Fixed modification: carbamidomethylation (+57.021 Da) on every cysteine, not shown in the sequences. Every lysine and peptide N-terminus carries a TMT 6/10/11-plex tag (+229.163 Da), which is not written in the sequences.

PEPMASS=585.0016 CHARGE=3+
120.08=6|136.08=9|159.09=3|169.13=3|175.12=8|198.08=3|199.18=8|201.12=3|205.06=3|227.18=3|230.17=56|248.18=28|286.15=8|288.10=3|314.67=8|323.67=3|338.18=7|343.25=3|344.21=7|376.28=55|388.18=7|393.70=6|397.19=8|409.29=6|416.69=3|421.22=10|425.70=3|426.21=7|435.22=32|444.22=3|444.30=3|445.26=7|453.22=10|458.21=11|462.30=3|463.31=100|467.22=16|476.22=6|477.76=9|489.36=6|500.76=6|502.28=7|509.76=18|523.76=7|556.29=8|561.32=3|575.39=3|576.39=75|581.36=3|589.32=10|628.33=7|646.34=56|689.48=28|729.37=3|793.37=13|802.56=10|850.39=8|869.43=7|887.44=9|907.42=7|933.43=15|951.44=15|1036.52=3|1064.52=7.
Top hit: GGTGSGM[Oxidation]GTLLISK
Estimated confidence: low, 50%
Also possible: GGTGSGM[Oxidation]GTLLLSK [low, 50%]
The I/L forms fit the peaks equally well.
Annotation under the best match:
199.18 internal LL-CO
201.12 internal IS
205.06 internal GM[Oxidation]
227.18 internal LL
230.17 cleaved tag
344.21 b2
376.28 y1
445.26 b3
463.31 y2
502.28 b4
561.32 a5
576.39 y3
589.32 b5
628.33 b6-H2O
646.34 b6
689.48 y4
729.37 b7-CH4SO
793.37 b7
802.56 y5
850.39 b8
887.44 b9-CH4SO
933.43 b9-H2O
951.44 b9
1036.52 a10
1064.52 b10

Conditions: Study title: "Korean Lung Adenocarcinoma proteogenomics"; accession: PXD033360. Organism(s): Homo sapiens. Experimental condition: material: lung tissue; clinical group: never-smoker lung adenocarcinoma without EGFR or ALK alteration; extract: tryptic peptides, high-pH reversed-phase fraction, global proteome; fraction: 11. Digestion protease: trypsin. These are HCD spectra acquired on Q Exactive.